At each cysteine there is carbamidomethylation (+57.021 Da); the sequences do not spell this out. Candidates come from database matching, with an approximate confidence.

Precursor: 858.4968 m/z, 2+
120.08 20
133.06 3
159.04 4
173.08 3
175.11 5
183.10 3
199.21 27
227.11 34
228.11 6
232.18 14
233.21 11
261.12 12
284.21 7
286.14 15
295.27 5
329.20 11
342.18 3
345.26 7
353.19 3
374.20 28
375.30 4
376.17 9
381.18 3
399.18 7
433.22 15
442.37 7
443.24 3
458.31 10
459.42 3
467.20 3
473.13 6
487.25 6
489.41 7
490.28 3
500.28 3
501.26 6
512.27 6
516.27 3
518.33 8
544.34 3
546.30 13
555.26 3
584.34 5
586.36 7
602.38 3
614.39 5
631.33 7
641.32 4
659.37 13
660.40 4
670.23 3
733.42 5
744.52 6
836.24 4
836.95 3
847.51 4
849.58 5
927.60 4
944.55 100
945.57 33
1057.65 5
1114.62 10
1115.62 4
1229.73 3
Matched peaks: {"y8": 944.55, "b2": 227.11, "y8 isotope": 945.57, "b3": 374.20, "a2": 199.21, "immonium F": 120.08, "y2": 232.18, "b6": 659.37, "y10": 1114.62, "y4": 458.31, "y5": 586.36, "y3": 345.26, "a6": 631.33, "b4": 487.25, "a7": 744.52, "y6": 733.42, "b5-H2O": 584.34, "y9": 1057.65, "precursor-H2O 2+": 849.58, "y1": 175.11, "y7": 847.51, "y10 isotope": 1115.62, "b6-H2O": 641.32, "b6 isotope": 660.40, "y8-NH3": 927.60, "b3 isotope": 375.30, "b5": 602.38, "y11": 1229.73}
Possible peptides:
1) ILFLDGLPNFQLLGR | 0.99
Mods: none
Elemental formula: C82H130N20O20
Theoretical neutral mass: 1714.9770 Da
Cleavages seen: 13 of 14
Stretches of unproven order: none

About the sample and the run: Species listed for the study: Rhizobium sp. Leaf68 and Sphingomonas sp. Leaf257. Digestion protease: trypsin. Tandem mass spectra were obtained on Orbitrap Fusion by means of HCD fragmentation. Fragments were measured at unit resolution, so match them within 0.5 m/z.